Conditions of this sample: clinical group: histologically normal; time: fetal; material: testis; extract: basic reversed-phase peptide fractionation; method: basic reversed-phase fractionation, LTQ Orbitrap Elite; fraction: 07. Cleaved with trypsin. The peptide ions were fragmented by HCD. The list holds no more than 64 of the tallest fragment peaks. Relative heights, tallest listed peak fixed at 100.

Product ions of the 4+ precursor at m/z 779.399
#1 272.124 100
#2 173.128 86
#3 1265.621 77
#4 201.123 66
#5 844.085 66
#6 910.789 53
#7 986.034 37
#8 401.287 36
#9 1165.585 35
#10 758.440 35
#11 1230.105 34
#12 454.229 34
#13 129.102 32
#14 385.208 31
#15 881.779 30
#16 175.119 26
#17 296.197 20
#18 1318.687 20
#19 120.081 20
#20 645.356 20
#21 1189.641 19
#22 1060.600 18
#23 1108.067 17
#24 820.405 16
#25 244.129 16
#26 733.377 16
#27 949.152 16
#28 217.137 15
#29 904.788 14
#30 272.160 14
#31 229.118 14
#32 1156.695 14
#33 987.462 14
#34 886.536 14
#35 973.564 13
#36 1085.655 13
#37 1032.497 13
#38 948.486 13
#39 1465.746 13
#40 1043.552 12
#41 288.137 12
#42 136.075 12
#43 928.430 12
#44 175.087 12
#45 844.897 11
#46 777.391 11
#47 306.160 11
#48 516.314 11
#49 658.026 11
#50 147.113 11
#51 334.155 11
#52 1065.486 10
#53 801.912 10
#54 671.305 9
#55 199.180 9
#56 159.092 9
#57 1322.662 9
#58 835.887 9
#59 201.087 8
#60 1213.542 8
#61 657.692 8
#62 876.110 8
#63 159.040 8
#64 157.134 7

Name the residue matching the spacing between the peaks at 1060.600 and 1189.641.
The peaks are 129.041 apart, matching glutamate (E) with residue mass 129.043.

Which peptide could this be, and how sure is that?
[+43.0058]-DIISIAEDEDLRVHFEESSKLEDLLR
Probability correct: 0.99

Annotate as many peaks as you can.
y1 = 175.119, y3 = 401.287, y4 = 516.314, y5 = 645.356, y6 = 758.440, y7 = 886.536, y8 = 973.564, y9 = 1060.600, y10 = 1189.641, y11 = 1318.687, y12 = 1465.746, y12^2 = 733.377, y13^2 = 801.912, y16^2 = 986.034, y16^3 = 657.692, y17^2 = 1043.552, y18^2 = 1108.067, y19^2 = 1165.585, y19^3 = 777.391, y20^2 = 1230.105, y20^3 = 820.405, y21^2 = 1265.621, y21^3 = 844.085, y22^3 = 881.779, y23^3 = 910.789, y24^3 = 948.486, b1 = 159.040, b2 = 272.124, b3 = 385.208, b4-H2O = 454.229, a2 = 244.129, int(IS-CO) = 173.128, int(AE) = 201.087, int(IS) = 201.123, int(DL) = 229.118, int(SIA) = 272.160, F immonium = 120.081, y16^3 13C = 658.026

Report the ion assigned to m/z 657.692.
m/z 657.692: y16^3, the last 16 residues (LRVHFEESSKLEDLLR), charge 3+.

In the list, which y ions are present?
y1, y3, y4, y5, y6, y7, y8, y9, y10, y11, y12, y13, y16, y17, y18, y19, y20, y21, y22, y23 and y24.

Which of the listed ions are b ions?
b1, b2 and b3.

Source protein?
X-ray repair cross-complementing protein 6 (XRCC6, P12956), residues 219 to 244.